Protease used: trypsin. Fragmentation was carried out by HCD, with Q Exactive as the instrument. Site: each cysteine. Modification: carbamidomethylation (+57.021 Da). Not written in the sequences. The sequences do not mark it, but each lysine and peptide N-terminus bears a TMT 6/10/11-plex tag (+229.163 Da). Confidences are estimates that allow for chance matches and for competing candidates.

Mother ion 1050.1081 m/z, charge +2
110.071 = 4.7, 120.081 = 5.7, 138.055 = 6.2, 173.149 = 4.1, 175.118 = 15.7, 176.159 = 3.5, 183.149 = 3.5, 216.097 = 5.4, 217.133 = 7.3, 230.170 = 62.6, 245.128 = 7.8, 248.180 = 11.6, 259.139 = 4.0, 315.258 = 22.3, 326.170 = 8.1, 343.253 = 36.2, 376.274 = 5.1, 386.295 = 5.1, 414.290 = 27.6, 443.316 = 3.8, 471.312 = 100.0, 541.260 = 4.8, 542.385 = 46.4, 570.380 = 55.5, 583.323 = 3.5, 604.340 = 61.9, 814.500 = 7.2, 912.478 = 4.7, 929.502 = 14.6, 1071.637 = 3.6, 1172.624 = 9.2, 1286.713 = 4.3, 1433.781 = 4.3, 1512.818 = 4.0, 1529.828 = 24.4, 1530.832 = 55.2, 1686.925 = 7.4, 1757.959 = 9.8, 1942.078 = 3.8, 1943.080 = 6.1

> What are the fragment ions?
175.118 y1, 604.340 y5, 929.502 y8, 1172.624 y11, 1529.828 y14, 343.253 b1, 414.290 b2, 471.312 b3, 570.380 b4, 814.500 b6, 1071.637 b9, 259.139 y2-NH3, 912.478 y8-NH3, 315.258 a1, 386.295 a2, 443.316 a3, 542.385 a4, 216.097 internal SQ, 217.133 internal PF-CO, 245.128 internal PF, 326.170 internal PLD, 541.260 internal PLDSQ, 120.081 immonium F, 230.170 cleaved tag

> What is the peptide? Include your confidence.
LAGVPFLGSVPLDSQLTR (0.99)